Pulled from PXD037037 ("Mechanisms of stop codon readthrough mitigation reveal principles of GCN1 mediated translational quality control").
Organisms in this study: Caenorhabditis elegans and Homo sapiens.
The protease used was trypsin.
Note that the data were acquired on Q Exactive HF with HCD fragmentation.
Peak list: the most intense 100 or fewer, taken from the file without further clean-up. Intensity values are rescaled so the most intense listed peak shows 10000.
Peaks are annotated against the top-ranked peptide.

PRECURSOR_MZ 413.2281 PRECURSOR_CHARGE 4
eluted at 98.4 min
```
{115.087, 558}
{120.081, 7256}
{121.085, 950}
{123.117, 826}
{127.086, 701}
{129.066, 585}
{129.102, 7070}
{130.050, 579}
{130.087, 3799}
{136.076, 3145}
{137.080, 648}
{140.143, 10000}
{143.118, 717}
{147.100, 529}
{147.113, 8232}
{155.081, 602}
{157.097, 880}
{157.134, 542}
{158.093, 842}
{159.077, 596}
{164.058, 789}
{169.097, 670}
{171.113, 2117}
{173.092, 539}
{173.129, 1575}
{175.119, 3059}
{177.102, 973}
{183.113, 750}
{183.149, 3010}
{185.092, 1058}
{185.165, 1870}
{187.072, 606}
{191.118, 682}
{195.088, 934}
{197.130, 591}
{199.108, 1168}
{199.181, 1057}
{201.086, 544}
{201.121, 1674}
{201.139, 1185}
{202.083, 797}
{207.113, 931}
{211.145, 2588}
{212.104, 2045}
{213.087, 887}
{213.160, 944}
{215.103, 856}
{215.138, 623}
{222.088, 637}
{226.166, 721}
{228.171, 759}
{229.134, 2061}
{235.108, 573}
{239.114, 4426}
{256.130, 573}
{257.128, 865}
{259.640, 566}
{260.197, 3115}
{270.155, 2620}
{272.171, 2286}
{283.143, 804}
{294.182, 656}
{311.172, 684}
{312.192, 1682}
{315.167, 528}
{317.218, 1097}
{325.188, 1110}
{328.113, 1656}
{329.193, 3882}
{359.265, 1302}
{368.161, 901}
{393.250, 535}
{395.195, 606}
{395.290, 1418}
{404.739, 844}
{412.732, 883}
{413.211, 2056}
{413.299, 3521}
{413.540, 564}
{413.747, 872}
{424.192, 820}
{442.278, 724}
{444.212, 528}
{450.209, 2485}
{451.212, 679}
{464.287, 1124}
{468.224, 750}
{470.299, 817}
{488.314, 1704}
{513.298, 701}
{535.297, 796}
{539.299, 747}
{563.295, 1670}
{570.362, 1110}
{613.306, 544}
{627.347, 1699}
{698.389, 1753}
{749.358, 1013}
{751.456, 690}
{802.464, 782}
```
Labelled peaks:
y1	147.113
y2	260.197
y3	359.265
y4	488.314
y7	802.464
b2	239.114
b4	450.209
b5	563.295
b7	749.358
y1-H2O	129.102
y1-NH3	130.087
y4-H2O	470.299
y10-H2O 2+	535.297
internal SNL	315.167
internal PNI	325.188
internal SNLE	444.212
b4 iso1	451.212
Top hit: THPNIEGVSNLEVIK
How sure: 99%
Mods: none
Precursor mass error: +2.9 ppm
Explained intensity: 27%
Bonds covered: 9 of 14
Protein match: Plectin/eS10 N-terminal domain-containing protein (rps-10, O01869)